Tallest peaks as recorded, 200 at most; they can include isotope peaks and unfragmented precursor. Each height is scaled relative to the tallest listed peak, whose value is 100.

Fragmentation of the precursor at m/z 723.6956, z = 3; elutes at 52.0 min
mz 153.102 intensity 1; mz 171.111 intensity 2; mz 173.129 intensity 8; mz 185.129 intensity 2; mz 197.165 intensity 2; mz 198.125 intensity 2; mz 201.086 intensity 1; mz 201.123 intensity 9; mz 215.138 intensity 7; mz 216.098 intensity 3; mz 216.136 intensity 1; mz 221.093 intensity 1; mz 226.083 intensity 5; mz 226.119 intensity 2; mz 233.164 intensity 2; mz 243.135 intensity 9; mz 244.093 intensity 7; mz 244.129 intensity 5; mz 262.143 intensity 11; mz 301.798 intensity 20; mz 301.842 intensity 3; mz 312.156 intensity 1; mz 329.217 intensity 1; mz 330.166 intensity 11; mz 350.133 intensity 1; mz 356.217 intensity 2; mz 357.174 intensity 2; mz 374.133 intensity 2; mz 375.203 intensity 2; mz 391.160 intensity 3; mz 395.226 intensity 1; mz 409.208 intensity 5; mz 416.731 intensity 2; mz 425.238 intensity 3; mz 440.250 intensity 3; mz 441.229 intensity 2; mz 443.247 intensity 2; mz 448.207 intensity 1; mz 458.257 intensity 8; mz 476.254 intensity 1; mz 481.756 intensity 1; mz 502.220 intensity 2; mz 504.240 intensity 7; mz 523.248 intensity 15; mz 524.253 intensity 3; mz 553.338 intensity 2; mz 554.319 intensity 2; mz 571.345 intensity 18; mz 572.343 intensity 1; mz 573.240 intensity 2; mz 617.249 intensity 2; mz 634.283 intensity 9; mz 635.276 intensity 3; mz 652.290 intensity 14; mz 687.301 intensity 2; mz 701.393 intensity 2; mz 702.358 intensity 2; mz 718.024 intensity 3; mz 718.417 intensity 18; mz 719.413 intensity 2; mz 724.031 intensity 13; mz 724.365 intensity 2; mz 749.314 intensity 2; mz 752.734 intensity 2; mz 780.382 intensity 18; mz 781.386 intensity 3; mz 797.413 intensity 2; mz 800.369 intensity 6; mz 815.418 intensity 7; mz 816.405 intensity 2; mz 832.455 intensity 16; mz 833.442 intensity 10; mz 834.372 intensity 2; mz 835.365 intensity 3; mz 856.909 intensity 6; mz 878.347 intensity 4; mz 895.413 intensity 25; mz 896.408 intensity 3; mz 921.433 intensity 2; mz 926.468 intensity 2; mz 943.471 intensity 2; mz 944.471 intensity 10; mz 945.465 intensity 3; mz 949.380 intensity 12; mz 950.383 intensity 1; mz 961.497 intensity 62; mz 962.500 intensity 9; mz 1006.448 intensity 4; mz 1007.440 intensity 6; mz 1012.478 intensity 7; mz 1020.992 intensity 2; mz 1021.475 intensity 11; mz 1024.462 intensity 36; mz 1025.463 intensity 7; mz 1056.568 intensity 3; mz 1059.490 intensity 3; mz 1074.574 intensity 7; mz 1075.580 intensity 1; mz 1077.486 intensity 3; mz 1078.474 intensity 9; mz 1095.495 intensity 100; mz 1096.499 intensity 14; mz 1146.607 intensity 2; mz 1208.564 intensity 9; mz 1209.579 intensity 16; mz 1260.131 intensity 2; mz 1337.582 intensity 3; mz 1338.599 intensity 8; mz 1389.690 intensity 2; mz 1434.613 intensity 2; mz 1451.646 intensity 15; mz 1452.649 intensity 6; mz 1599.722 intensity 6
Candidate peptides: {"KSLELFNEIAEDKENFDK": "99%"}
Modifications: none; Theoretical neutral mass: 2168.0637 Da; Matched intensity: 76%; Cleavages seen: 16 of 17; From protein: Histidine kinase/HSP90-like ATPase domain-containing protein (SMACR_04445, A0A8S8ZWW4); Protein's organism: Sordaria macrospora; Stretches of unproven order: D17-K18
Peak assignments: 173.129 SL-CO internal, 185.129 IA internal, 198.125 b2-H2O, 201.086 AE internal, 201.123 SL internal, 215.138 LE-CO internal, 216.098 NE-CO internal, 216.136 b2, 226.083 NE-H2O internal, 243.135 LE internal, 244.093 NE internal, 244.129 y2-H2O, 262.143 y2, 312.156 SLE-H2O internal, 329.217 b3, 330.166 SLE internal, 356.217 LEL internal, 357.174 NEI internal, 375.203 LFN internal, 391.160 FNE internal, 409.208 y3, 416.731 b7 2+, 440.250 b4-H2O, 441.229 b4-NH3, 443.247 SLEL internal, 448.207 y7 2+, 458.257 b4, 523.248 y4, 524.253 y4 isotope, 553.338 b5-H2O, 554.319 b5-NH3, 571.345 b5, 572.343 b5 isotope, 634.283 y5-H2O, 635.276 y5-NH3, 652.290 y5, 701.393 b6-NH3, 718.024 precursor-NH3 3+, 718.417 b6, 780.382 y6, 781.386 y6 isotope, 815.418 b7-NH3, 832.455 b7, 895.413 y7, 943.471 b8-H2O, 944.471 b8-NH3, 961.497 b8, 962.500 b8 isotope, 1006.448 y8-H2O, 1007.440 y8-NH3, 1012.478 y17-NH3 2+, 1020.992 y17 2+, 1024.462 y8, 1025.463 y8 isotope, 1056.568 b9-H2O, 1074.574 b9, 1075.580 b9 isotope, 1077.486 y9-H2O, 1078.474 y9-NH3, 1095.495 y9, 1096.499 y9 isotope, 1208.564 y10, 1389.690 b12, 1434.613 y12-NH3, 1451.646 y12, 1452.649 y12 isotope

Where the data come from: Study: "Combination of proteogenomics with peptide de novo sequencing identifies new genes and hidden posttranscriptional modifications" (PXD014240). Sample organism: Sordaria macrospora. Recorded for this sample: strain: R19027 (wild type); genotype: wild type; genome: PRJNA391581; material: mycelium; time: 7 days; medium: BMM liquid medium; method: trypsin digestion, pH 8. The digesting enzyme was trypsin.